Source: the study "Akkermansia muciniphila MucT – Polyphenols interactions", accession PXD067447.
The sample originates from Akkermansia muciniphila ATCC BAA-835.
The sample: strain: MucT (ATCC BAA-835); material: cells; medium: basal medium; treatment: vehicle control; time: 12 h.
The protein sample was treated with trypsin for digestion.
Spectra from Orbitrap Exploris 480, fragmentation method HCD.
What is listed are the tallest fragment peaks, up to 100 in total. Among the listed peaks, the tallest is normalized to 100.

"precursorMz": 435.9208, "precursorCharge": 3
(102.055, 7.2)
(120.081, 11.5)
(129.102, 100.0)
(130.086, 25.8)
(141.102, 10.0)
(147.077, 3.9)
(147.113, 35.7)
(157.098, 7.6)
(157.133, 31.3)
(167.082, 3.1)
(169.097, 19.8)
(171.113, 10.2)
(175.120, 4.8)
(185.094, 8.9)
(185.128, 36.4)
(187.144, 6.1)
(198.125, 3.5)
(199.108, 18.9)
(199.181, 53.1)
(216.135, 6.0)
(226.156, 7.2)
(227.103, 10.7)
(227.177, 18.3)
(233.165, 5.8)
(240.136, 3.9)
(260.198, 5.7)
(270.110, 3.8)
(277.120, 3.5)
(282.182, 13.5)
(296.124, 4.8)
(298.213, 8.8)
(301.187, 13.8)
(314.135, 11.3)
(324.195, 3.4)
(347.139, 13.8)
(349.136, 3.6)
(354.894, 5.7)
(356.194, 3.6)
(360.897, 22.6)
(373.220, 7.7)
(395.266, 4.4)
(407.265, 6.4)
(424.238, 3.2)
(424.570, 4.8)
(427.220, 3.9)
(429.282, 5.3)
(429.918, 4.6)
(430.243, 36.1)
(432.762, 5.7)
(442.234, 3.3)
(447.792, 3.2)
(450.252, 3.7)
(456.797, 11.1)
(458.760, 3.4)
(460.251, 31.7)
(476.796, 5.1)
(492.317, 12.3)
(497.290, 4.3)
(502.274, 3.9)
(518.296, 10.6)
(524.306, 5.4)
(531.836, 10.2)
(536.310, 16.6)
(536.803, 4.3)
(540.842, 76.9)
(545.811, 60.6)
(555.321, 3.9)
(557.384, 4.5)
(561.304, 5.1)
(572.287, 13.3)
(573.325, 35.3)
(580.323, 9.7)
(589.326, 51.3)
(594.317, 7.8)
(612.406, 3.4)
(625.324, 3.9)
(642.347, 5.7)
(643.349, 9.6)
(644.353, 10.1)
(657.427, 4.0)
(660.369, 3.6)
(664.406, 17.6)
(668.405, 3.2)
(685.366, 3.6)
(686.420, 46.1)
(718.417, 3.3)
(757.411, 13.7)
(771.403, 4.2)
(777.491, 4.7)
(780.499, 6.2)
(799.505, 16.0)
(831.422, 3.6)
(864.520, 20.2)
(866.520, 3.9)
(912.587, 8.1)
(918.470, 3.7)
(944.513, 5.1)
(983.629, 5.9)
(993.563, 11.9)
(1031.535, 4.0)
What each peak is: immonium E at 102.055, immonium F at 120.081, y1-H2O at 129.102, y1-NH3 at 130.086, y1 at 147.113, b3²⁺ at 157.098, b2-H2O at 198.125, b2-NH3 at 199.108, b2 at 216.135, y2 at 260.198, internal SPE-H2O at 296.124, internal SPE at 314.135, y5-NH3²⁺ at 324.195, y3 at 407.265, internal PESL at 427.220, precursor-H2O³⁺ at 429.918, precursor-NH3³⁺ at 430.243, y7²⁺ at 432.762, b4 at 442.234, b8²⁺ at 450.252, y8²⁺ at 497.290, y4-H2O at 518.296, y4 at 536.310, y9-H2O²⁺ at 536.803, y9²⁺ at 545.811, b10²⁺ at 580.323, y10²⁺ at 589.326, b6-NH3 at 625.324, b6 at 642.347, y5 at 664.406, y6 at 777.491, y7 at 864.520, y8 at 993.563
Proposed peptide: KSPESLKEFLK, probability 99%
Chemical formula: C60H100N14O18
Matched intensity: 41%
Protein: Redoxin domain protein (Amuc_0260, B2UMF4)
Order not fixed by the main ion series: none
Probable second peptide in the scan: LLPALLEKKPGK, 3+, precursor 436.29. Ions: b2 at 227.177, y3 at 301.187, b4 at 395.266, y4 at 429.282, y6 at 686.420, y7 at 799.505, y8 at 912.587, y9 at 983.629